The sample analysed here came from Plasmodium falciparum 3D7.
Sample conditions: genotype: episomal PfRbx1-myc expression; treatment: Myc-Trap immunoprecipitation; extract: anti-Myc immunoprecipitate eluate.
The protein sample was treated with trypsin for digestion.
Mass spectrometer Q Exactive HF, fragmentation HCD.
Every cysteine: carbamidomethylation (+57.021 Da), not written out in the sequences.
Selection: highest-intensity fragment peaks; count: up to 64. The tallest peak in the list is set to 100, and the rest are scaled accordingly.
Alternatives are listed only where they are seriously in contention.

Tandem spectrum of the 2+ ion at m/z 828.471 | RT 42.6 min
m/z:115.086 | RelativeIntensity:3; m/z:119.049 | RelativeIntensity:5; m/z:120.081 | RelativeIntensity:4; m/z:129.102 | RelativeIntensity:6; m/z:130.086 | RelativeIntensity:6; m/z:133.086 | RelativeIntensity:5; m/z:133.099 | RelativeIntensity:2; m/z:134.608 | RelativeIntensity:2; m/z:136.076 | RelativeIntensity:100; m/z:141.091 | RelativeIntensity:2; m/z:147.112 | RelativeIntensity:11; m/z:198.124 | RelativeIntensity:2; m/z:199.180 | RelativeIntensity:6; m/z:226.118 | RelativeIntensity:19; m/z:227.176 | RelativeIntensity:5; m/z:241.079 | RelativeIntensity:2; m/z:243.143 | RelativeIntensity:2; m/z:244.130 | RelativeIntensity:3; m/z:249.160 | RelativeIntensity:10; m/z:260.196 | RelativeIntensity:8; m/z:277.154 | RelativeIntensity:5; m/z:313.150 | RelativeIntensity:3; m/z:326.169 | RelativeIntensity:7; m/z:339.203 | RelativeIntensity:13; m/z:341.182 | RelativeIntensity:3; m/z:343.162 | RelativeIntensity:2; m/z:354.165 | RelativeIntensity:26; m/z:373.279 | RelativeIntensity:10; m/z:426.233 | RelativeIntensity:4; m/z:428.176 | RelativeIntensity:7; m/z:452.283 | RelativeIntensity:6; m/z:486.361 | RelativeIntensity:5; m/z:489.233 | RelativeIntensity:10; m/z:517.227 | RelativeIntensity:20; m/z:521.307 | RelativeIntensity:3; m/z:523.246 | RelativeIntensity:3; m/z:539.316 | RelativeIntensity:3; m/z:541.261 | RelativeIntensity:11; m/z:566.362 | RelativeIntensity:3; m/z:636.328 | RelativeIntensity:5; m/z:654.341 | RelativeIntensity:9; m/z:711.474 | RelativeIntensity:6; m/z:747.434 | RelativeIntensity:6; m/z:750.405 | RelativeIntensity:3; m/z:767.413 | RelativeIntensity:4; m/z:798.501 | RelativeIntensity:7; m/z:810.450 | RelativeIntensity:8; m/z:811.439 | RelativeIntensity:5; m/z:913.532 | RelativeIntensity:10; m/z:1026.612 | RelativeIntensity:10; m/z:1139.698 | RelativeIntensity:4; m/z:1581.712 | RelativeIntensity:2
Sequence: [Gln->pyro-Glu]-QELYLLDSPQILLK
Estimated confidence: 0.99
Elemental formula: C78H126N16O23; Monoisotopic mass: 1654.9182 Da; Share of listed intensity explained: 77%; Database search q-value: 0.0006; Protein: Nuclear protein localization protein 4, putative (PF3D7_0507700, Q8I426); Protein positions: 43-56; Organism: Plasmodium falciparum; Observed mass: 1654.927 Da; Residues the ladder does not order: Q1-E2, P9-Q10
Fragment annotation: imm(Y) at 136.08, b3 at 354.17, b4 at 517.23, int(PQ) at 226.12, int(PQI) at 339.20, y1 at 147.11, a4 at 489.23, y8 at 913.53, y9 at 1026.61, int(LY-CO) at 249.16, y3 at 373.28, y2 at 260.20, y7 at 798.50, a3 at 326.17, int(DSPQ) at 428.18, y1-NH3 at 130.09, y1-H2O at 129.10, int(LL-CO) at 199.18, int(PQIL) at 452.28, y6 at 711.47, int(LY) at 277.15, y4 at 486.36, int(LL) at 227.18, int(SPQI) at 426.23, y10 at 1139.70, int(SPQ) at 313.15, b2 at 241.08, int(PQ-CO) at 198.12